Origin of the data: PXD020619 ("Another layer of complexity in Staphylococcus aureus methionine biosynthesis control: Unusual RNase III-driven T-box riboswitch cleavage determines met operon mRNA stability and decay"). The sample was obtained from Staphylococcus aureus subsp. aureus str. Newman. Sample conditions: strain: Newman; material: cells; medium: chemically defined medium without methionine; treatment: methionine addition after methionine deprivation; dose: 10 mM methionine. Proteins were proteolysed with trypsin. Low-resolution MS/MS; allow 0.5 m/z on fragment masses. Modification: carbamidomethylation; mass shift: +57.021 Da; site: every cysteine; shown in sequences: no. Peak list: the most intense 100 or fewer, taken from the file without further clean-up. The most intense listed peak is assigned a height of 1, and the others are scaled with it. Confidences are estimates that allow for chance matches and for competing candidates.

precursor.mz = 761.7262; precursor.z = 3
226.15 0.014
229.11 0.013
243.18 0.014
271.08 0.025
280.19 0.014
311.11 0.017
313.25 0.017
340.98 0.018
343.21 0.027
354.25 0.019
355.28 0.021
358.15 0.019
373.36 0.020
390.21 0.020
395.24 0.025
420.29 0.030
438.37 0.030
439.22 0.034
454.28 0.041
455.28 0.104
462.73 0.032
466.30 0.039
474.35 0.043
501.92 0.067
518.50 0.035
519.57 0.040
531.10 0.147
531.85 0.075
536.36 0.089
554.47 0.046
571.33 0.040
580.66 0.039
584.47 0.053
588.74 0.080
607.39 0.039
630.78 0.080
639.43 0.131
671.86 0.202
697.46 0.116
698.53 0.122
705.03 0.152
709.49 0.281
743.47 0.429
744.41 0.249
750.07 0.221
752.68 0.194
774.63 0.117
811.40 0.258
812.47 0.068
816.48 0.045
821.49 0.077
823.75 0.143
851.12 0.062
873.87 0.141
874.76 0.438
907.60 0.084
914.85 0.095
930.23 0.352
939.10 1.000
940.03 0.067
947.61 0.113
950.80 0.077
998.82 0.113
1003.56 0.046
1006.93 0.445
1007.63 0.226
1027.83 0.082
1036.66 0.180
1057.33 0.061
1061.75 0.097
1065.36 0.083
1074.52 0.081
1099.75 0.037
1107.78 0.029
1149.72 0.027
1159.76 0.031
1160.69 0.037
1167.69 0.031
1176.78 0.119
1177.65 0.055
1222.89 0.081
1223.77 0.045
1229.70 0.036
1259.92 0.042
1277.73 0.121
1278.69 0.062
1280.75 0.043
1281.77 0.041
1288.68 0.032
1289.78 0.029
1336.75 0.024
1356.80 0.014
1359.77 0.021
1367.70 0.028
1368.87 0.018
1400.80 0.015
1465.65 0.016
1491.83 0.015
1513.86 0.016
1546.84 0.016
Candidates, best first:
1. GNVK[Label:13C(6)15N(2)]ETVGNVTDNK[Label:13C(6)15N(2)]NLENEGK[Label:13C(6)15N(2)]: 0.99
Modifications: a heavy SILAC label on K4, a heavy SILAC label on K14 and a heavy SILAC label on K21; Chemical formula: C74[13C]18H155N23[15N]6O37; Calculated monoisotopic mass: 2282.1565 Da; Mass error: +0.1 ppm; Matched intensity: 52%; Bonds covered: 15 of 20; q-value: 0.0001; Neutral mass: 2282.157 Da
Fragment matches:
271.08: b3
438.37: y4-NH3
455.28: y4
474.35: y8^2
536.36: b5
554.47: b11^2
584.47: y5
639.43: y11^2
671.86: y18^3
697.46: y6
774.63: y14^2
811.40: y7
812.47: y7 isotope
874.76: y16^2
907.60: b9
914.85: b17^2
930.23: y17-H2O^2
939.10: y17^2
947.61: y8
1006.93: y18^2
1027.83: b19-H2O^2
1036.66: b19^2
1061.75: y9
1065.36: b20^2
1107.78: b11
1176.78: y10
1177.65: y10 isotope
1222.89: b12
1223.77: b12 isotope
1277.73: y11
1278.69: y11 isotope
1336.75: b13
1359.77: y12-NH3